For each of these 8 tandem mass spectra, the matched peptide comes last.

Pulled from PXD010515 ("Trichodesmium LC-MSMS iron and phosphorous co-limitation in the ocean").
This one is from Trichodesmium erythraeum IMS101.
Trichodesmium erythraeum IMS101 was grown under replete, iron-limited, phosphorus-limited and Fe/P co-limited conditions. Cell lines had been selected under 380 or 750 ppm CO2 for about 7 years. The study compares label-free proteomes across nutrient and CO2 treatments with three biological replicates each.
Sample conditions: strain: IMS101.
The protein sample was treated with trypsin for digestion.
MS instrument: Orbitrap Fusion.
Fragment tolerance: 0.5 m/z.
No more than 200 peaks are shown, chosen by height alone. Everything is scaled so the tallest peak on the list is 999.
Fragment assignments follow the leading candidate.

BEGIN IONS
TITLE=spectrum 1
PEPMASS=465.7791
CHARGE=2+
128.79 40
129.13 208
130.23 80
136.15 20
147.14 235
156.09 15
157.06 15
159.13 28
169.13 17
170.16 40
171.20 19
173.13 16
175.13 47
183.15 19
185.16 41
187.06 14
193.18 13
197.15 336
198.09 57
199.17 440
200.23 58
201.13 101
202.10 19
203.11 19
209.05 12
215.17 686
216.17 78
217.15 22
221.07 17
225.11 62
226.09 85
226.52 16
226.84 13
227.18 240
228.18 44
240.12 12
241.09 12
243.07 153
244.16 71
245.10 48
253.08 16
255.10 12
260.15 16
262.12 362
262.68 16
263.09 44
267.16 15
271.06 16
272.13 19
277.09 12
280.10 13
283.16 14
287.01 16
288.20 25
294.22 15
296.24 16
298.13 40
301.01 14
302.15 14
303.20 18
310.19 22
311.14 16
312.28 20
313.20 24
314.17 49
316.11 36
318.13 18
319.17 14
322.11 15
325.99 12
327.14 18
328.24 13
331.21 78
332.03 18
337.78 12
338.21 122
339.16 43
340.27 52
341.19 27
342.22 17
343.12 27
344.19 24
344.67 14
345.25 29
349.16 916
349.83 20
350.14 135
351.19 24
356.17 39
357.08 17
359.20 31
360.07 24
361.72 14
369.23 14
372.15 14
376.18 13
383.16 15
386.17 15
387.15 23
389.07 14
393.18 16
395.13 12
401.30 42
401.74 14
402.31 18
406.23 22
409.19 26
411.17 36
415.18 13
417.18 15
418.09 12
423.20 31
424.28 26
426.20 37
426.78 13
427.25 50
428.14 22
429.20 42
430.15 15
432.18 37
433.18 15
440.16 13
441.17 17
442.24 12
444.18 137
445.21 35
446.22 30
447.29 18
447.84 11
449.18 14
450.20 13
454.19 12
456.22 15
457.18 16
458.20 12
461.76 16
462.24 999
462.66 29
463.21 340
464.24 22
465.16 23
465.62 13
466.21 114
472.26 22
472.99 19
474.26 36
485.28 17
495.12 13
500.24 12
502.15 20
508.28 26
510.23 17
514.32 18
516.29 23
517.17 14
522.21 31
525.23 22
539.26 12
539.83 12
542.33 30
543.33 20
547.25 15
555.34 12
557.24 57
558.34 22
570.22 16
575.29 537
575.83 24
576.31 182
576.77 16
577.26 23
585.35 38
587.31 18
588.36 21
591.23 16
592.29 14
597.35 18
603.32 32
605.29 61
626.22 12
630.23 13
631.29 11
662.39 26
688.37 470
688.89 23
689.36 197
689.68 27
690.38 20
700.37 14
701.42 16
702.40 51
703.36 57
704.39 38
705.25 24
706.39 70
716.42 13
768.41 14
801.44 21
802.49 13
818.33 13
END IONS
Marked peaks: 147.14 y1; 262.12 y2; 349.16 y3; 462.24 y4; 575.29 y5; 688.37 y6; 243.07 b2; 356.17 b3; 129.13 y1-H2O; 444.18 y4-H2O; 225.11 b2-H2O; 226.09 b2-NH3; 338.21 b3-H2O; 215.17 a2
Sequences that fit:
1. EILILSDK (99%)
Chemical formula: C42H75N9O14
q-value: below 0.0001
Observed mass: 929.544 Da
Order not shown by the fragments: E1-I2

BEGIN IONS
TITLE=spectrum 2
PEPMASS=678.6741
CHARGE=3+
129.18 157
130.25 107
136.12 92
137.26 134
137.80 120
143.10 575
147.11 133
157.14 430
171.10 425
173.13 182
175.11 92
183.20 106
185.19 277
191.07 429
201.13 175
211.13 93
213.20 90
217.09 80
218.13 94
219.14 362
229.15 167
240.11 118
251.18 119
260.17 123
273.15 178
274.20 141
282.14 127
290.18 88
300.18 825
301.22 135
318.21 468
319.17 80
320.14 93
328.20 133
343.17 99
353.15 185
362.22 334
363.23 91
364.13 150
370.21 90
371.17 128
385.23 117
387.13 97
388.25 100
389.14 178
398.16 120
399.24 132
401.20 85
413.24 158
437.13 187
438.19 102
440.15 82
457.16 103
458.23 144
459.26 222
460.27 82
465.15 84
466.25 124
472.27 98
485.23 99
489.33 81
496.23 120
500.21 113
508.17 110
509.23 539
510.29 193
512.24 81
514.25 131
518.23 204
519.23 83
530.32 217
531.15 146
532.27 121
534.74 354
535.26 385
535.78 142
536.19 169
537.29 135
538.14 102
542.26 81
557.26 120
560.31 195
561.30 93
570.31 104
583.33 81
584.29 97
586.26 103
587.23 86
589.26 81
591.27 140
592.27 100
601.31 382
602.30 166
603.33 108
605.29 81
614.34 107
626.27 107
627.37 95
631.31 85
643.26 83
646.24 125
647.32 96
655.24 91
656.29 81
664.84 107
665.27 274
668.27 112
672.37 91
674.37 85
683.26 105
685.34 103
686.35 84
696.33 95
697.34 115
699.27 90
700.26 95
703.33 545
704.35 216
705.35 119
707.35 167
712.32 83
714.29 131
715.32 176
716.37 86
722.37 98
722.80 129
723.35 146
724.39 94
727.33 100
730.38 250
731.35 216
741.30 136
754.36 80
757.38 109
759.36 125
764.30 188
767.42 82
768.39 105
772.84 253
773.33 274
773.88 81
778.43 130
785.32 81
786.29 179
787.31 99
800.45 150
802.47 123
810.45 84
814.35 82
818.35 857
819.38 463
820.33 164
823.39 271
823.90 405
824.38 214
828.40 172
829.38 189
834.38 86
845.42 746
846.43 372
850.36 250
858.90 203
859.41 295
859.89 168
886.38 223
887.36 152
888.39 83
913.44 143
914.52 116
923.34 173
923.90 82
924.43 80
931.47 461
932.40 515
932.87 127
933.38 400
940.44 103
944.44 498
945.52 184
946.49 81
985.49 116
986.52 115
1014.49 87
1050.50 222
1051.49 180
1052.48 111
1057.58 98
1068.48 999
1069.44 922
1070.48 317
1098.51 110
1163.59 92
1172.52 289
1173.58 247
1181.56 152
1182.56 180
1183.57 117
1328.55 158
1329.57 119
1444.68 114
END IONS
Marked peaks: 147.11 y1; 218.13 y2; 362.22 y4; 509.23 y5; 646.24 y6; 703.33 y7; 818.35 y8; 931.47 y9; 466.25 y9++; 1068.48 y10; 535.26 y10++; 1181.56 y11; 664.84 y12++; 722.37 y13++; 772.84 y14++; 823.90 y15++; 858.90 y16++; 932.40 y17++; 171.10 b2; 318.21 b3; 389.14 b4; 944.44 b18++; 201.13 y2-NH3; 685.34 y7-H2O; 300.18 b3-H2O; 371.17 b4-H2O; 472.27 b5-H2O; 754.36 b14-H2O++; 143.10 a2; 290.18 a3; 591.27 b6 or y11++; 363.23 y4 M+1; 510.29 y5 M+1; 704.35 y7 M+1; 819.38 y8 M+1
Sequences that fit:
1. VAFATTDFIHIDGHFGSAK (99%)
Chemical formula: C94H136N24O27
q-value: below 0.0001
Observed mass: 2033.000 Da
Order not shown by the fragments: V1-A2, G16-S17

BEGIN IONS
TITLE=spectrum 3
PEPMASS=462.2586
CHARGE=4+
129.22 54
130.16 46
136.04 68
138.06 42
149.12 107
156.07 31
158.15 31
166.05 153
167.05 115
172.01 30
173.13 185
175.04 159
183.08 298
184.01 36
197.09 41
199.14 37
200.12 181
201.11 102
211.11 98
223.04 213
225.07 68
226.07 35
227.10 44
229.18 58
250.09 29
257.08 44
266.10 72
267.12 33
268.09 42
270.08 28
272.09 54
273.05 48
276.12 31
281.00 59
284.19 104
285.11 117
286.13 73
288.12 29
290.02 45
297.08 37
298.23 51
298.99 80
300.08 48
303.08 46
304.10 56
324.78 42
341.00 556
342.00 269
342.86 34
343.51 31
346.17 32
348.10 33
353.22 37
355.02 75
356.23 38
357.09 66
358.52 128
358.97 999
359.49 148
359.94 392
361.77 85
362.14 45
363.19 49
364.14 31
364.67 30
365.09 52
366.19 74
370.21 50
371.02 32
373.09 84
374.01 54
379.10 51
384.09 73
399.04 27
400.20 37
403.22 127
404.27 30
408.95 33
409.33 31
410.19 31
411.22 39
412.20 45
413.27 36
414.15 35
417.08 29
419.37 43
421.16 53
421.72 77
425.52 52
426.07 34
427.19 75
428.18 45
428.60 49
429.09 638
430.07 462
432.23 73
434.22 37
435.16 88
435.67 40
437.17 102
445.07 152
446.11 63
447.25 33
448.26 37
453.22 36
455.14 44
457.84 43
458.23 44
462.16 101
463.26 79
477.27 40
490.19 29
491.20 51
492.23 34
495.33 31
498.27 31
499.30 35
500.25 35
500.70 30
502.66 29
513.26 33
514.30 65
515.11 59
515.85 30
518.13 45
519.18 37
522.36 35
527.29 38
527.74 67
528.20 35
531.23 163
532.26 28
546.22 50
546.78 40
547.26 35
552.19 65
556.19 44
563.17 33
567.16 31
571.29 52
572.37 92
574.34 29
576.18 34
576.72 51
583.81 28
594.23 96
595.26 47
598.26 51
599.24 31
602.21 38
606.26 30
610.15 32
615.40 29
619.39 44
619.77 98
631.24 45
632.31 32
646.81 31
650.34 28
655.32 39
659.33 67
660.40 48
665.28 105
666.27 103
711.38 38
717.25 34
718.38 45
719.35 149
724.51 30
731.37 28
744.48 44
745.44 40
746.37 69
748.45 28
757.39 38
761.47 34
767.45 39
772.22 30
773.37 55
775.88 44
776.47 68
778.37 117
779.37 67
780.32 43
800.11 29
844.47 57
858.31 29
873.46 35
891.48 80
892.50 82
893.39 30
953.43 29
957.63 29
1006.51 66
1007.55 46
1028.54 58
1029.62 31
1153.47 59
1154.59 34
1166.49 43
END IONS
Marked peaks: 284.19 y2; 594.23 y4; 665.28 y5; 778.37 y6; 891.48 y7; 1028.54 y8; 719.35 y12++; 200.12 b2; 149.12 b3++; 183.08 b2-NH3; 136.04 imm. Y; 595.26 y4 M+1; 779.37 y6 M+1; 1029.62 y8 M+1
Sequences that fit:
1. AQPLSLAHHLLAYFHK (90%)
Chemical formula: C88H132N24O20
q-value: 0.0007
Observed mass: 1845.005 Da
Order not shown by the fragments: A1-Q2, S5-H8, Y13-F14, H15-K16

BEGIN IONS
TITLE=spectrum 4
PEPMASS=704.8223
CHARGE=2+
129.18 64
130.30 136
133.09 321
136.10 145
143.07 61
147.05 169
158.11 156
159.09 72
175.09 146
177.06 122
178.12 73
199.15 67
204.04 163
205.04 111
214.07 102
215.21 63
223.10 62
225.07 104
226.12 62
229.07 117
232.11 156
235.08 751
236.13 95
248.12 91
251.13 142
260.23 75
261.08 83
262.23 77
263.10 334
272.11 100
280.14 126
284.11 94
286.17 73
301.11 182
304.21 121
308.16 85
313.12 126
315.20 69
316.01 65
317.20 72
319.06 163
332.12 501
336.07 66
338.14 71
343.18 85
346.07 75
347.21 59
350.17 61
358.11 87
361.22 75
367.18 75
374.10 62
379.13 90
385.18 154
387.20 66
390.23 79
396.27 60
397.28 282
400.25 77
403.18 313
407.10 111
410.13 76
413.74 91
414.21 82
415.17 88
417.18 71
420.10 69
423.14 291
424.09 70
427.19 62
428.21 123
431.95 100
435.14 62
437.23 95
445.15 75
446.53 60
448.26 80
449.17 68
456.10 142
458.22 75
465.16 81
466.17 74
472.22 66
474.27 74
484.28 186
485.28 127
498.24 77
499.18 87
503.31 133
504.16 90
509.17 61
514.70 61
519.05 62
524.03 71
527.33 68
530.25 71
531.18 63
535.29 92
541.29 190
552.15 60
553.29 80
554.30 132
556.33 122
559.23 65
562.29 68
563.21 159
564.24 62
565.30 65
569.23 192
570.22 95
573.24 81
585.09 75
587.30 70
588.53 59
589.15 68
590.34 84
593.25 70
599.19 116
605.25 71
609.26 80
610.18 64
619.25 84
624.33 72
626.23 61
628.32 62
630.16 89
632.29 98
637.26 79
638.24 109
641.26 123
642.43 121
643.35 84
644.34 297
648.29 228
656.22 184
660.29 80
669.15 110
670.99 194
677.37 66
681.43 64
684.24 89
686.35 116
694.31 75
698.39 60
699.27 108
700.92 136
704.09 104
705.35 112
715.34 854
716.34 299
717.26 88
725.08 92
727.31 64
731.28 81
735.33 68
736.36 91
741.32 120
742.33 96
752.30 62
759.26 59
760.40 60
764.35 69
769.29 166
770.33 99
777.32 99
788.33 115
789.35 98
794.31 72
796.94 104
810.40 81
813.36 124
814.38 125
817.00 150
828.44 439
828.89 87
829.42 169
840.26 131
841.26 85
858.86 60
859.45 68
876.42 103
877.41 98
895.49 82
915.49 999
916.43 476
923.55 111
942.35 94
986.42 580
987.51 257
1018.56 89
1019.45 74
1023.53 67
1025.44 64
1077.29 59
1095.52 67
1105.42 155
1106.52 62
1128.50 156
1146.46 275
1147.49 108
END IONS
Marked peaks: 147.05 y1; 260.23 y2; 397.28 y3; 484.28 y4; 644.34 y5; 715.34 y6; 828.44 y7; 915.49 y8; 986.42 y9; 1146.46 y10; 263.10 b2; 423.14 b3; 694.31 b6; 810.40 y7-H2O; 1128.50 y10-H2O; 563.21 b5-H2O; 235.08 a2; 553.29 a5; 424.09 b3 M+1; 564.24 b5-H2O M+1; 716.34 y6 M+1; 916.43 y8 M+1; 987.51 y9 M+1; 1147.49 y10 M+1
Sequences that fit:
1. DFC[+57.0215]ASIAC[+57.0215]SHLK (99%)
Chemical formula: C59H93N17O19S2
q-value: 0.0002
Observed mass: 1407.630 Da
Order not shown by the fragments: D1-F2

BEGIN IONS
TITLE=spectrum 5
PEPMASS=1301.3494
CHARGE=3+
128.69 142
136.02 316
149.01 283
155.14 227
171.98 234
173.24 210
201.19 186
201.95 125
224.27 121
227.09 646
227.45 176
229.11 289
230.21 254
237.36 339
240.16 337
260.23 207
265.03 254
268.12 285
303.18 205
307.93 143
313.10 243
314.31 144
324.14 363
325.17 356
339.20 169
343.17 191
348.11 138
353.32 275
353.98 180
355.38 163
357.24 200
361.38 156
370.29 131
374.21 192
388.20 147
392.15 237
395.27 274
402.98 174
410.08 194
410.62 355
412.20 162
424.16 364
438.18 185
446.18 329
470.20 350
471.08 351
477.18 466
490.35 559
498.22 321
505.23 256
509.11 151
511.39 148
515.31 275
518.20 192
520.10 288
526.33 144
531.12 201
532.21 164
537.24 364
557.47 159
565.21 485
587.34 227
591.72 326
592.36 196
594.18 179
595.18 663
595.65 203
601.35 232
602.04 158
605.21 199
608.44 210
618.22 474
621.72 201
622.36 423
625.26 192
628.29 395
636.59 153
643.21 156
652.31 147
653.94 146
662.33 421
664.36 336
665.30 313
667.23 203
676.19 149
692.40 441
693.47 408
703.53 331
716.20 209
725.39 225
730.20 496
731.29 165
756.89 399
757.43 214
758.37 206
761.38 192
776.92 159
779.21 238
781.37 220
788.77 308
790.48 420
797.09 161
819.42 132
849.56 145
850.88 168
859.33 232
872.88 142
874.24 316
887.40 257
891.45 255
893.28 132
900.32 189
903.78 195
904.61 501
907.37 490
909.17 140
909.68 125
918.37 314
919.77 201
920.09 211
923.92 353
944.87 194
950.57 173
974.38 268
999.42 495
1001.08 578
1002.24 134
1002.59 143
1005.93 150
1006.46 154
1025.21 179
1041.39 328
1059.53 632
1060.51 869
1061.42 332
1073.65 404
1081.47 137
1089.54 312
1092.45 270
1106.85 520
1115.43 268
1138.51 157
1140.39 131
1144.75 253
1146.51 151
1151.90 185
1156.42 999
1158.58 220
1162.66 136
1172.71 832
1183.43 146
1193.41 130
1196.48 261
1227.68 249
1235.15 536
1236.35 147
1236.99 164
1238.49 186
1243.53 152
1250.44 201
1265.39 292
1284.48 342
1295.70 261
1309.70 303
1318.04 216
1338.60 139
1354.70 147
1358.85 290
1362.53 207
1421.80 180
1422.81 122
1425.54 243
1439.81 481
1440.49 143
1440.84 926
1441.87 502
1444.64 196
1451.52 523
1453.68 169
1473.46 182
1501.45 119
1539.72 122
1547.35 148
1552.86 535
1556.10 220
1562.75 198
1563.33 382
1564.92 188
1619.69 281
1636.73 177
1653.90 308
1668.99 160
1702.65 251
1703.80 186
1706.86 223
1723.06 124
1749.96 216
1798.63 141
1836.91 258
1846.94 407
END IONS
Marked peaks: 260.23 y2; 490.35 y4; 662.33 y6; 790.48 y7; 1002.59 y9; 1059.53 y10; 1172.71 y11; 1439.81 y14; 1552.86 y15; 1723.06 y17; 1089.54 y22++; 229.11 b2; 392.15 b3; 618.22 b5; 1006.46 b9; 343.17 y3-H2O; 1421.80 y14-H2O; 136.02 imm. Y
Sequences that fit:
1. DLYPEPPPPGM[+15.9949]VPSC[+57.0215]AEGGVLGILPGIIGVIQATETIK (90%)
Chemical formula: C176H285N41O54S2
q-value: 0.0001
Observed mass: 3901.026 Da
Order not shown by the fragments: D1-L2, P4-E5, G10-A16, E17-L21, G22-I23, P25-I27, V30-I31, A33-T34, E35-T36, I37-K38

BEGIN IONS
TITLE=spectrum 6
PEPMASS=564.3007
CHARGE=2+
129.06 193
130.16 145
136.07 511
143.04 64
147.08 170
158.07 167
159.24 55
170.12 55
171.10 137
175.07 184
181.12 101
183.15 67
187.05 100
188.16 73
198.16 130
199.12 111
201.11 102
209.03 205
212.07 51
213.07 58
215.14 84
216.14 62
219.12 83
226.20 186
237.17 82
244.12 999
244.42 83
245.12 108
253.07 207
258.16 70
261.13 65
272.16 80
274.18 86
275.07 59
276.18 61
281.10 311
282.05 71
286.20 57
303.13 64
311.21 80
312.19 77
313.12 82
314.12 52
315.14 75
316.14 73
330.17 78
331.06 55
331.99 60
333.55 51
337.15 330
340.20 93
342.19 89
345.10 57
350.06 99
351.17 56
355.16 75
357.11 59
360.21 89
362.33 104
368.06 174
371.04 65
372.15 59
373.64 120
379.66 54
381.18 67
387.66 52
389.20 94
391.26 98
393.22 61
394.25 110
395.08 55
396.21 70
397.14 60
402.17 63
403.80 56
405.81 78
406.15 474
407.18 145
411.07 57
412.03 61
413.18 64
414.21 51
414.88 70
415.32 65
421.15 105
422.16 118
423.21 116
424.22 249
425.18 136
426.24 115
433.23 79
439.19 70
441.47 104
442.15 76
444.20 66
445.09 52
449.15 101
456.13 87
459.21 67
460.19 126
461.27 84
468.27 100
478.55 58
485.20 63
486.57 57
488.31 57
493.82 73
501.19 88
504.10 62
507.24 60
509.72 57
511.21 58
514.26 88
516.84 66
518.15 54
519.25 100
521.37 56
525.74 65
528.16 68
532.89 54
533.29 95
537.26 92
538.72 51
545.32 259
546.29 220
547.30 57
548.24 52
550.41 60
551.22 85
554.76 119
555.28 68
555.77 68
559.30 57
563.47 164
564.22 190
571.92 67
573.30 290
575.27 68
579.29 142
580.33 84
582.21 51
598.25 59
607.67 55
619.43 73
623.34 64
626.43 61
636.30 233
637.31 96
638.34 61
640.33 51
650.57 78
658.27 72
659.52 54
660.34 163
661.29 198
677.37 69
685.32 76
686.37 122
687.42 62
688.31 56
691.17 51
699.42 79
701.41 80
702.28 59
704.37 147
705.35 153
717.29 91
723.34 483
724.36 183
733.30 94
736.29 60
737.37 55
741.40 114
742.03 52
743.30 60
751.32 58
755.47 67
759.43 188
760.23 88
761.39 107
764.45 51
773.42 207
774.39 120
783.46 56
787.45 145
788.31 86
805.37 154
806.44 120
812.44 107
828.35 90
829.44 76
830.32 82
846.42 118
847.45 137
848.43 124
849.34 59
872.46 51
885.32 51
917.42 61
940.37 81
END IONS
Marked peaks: 147.08 y1; 244.12 y2; 460.19 y4; 573.30 y5; 686.37 y6; 773.42 y7; 355.16 b3; 129.06 y1-H2O; 209.03 b2-H2O; 337.15 b3-H2O; 424.22 b4-H2O; 537.26 b5-H2O; 687.42 y6 M+1; 774.39 y7 M+1
Sequences that fit:
1. EPQSLLTDPK (99%)
Chemical formula: C49H82N12O18
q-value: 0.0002
Observed mass: 1126.587 Da
Order not shown by the fragments: E1-Q3, T7-D8

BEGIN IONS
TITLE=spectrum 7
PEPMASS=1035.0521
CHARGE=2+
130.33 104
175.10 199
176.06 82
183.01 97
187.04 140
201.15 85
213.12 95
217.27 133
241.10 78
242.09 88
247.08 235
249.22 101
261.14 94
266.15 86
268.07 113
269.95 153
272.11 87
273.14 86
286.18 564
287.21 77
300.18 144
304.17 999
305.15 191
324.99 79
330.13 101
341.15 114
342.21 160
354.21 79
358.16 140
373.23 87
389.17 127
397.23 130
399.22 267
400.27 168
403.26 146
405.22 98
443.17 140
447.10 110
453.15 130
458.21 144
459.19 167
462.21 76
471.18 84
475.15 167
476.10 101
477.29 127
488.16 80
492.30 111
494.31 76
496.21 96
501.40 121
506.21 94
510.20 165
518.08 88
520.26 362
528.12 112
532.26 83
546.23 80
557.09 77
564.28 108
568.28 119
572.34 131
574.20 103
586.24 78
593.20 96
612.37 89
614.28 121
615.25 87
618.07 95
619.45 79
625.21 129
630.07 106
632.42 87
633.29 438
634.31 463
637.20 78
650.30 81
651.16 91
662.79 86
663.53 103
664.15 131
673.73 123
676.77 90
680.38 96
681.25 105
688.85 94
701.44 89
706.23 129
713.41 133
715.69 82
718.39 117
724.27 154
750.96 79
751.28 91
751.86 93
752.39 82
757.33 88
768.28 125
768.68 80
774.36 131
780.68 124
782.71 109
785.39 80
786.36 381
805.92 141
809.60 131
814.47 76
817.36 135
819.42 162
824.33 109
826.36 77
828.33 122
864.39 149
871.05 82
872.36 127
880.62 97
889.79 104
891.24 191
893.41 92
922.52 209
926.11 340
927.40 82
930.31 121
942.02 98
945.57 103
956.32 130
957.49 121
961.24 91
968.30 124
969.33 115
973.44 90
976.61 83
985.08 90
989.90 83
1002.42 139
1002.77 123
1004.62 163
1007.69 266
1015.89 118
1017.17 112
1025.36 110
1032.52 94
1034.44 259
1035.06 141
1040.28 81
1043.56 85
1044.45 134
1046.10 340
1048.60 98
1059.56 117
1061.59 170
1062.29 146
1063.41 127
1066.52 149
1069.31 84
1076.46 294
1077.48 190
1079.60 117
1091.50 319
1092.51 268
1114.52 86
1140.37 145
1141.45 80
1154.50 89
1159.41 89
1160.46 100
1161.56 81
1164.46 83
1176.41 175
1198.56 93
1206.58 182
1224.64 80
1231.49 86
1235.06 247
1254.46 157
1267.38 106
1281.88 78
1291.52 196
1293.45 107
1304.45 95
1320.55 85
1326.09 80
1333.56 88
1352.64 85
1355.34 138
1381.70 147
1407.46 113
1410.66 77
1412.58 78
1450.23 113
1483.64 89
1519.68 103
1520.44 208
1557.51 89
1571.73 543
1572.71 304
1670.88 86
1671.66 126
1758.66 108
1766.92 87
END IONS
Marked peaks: 175.10 y1; 1066.52 y10; 1571.73 y15; 786.36 y15++; 1670.88 y16; 187.04 b2; 286.18 b3; 399.22 b4; 872.36 b9; 268.07 b3-H2O; 634.31 b7-H2O; 1572.71 y15 M+1
Sequences that fit:
1. SVVIVPGYGMAVAQAQHSVR (90%)
Chemical formula: C91H149N27O26S
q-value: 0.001
Observed mass: 2068.090 Da
Order not shown by the fragments: S1-V2, P6-G9, A11-V19

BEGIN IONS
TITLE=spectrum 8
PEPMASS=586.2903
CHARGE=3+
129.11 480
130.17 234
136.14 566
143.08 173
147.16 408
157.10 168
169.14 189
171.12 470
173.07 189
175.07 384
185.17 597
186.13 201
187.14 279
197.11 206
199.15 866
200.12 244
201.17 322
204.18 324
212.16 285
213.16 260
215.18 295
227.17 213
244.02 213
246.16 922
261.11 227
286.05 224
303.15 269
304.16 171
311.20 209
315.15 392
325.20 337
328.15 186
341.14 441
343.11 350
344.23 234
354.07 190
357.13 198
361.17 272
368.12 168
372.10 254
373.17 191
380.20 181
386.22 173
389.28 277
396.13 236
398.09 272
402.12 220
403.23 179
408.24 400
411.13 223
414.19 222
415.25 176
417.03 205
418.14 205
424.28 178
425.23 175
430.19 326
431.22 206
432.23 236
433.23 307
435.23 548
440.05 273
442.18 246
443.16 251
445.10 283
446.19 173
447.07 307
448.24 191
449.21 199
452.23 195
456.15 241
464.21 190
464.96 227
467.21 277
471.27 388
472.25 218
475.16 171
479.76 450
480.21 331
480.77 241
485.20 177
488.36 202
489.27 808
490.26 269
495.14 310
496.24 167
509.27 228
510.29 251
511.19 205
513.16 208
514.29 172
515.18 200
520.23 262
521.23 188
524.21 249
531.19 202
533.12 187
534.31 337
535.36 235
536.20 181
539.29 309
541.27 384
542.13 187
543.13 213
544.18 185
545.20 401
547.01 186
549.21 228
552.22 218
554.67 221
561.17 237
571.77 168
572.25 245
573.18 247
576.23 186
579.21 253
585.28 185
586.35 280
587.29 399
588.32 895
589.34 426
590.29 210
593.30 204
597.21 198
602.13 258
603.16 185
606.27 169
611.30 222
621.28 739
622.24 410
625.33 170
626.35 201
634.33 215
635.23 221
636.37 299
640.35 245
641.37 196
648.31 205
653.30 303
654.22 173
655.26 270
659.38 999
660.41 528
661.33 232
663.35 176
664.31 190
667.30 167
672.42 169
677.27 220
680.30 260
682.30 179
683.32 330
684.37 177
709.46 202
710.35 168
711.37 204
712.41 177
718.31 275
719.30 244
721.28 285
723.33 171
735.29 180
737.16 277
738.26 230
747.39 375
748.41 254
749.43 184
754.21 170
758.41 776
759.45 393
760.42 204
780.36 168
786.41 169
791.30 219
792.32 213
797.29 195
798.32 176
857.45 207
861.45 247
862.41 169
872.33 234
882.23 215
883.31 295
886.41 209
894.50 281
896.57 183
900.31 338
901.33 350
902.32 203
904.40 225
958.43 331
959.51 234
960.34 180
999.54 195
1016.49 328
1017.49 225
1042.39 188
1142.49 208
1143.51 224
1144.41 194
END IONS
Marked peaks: 147.16 y1; 246.16 y2; 303.15 y3; 432.23 y4; 489.27 y5; 588.32 y6; 659.38 y7; 758.41 y8; 857.45 y9; 539.29 y11++; 433.23 b4; 593.30 b5; 680.30 b6; 900.31 b8; 129.11 y1-H2O; 136.14 imm. Y; 490.26 y5 M+1; 589.34 y6 M+1; 660.41 y7 M+1; 759.45 y8 M+1
Sequences that fit:
1. FGVEC[+57.0215]SGYVVAVGEGVK (99%)
Chemical formula: C78H121N19O25S
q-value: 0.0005
Observed mass: 1755.849 Da
Order not shown by the fragments: F1-E4, G7-Y8